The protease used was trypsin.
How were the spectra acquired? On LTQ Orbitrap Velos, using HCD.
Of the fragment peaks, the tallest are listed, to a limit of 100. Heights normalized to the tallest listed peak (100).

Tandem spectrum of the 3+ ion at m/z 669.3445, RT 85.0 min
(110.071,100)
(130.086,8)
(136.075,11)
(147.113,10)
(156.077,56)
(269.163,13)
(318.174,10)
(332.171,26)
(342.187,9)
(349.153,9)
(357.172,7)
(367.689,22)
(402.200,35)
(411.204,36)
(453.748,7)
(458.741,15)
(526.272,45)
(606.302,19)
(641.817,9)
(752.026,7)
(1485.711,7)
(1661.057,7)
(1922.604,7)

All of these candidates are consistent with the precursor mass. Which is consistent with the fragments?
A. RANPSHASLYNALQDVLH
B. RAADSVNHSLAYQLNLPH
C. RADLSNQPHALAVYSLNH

The answer is A.

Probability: 99%
Peaks accounted for: H immonium (110.071) | Y immonium (136.075) | y1 (156.077) | y2 (269.163) | b6^2+ (332.171) | b3 (342.187) | internal YNA (349.153) | b7^2+ (367.689) | b8-H2O^2+ (402.200) | b8^2+ (411.204) | b9-H2O^2+ (458.741) | b5 (526.272) | b11^2+ (606.302) | b12^2+ (641.817)